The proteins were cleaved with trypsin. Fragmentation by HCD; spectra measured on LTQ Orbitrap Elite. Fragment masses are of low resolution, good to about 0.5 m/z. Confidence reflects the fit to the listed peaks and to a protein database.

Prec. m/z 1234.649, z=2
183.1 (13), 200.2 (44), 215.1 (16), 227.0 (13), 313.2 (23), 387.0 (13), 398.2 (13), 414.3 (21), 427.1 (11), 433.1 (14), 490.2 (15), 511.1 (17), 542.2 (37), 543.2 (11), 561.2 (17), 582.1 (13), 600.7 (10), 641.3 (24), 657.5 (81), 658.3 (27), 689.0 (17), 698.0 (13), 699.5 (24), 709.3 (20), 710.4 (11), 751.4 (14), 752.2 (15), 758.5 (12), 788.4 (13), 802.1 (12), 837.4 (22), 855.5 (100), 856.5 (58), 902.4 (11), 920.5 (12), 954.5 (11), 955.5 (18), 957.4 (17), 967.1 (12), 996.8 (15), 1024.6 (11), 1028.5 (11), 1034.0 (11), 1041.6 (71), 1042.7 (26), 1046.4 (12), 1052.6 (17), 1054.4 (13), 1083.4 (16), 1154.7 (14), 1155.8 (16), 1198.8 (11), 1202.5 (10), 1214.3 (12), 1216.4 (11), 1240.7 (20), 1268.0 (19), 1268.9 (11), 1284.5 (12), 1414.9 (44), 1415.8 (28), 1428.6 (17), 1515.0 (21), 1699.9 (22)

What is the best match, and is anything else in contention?
AQLTPEEADVFIISVPTPINADK - 99%

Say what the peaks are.
855.5 (y8+); 657.5 (y6+); 1041.6 (y10+); 856.5 (y8+ 13C); 1414.9 (y13+); 200.2 (b2+); 1415.8 (y13+ 13C); 658.3 (y6+ 13C); 1042.7 (y10+ 13C); 313.2 (b3+); 1699.9 (y16+); 414.3 (b4+); 1515.0 (b14+); 1268.0 (y12+); 955.5 (b9+); 511.1 (b5+); 752.2 (b7-NH3+); 751.4 (b7-H2O+); 1154.7 (y11+); 1054.4 (b10+); 183.1 (b2-NH3+); 758.5 (y7+); 1024.6 (y10-NH3+); 954.5 (y9+); 1268.9 (y12+ 13C)

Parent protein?
Nucleotide sugar dehydrogenase (Ccel_2929, B8I8C3, Ruminiclostridium cellulolyticum), residues 73 to 95.

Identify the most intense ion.
The identity of the m/z 855.5 peak is y8+: the last 8 residues (PTPINADK), charge 1+.

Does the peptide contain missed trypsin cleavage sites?
Zero missed sites.

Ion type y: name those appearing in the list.
y6, y7, y8, y9, y10, y11, y12, y13 and y16.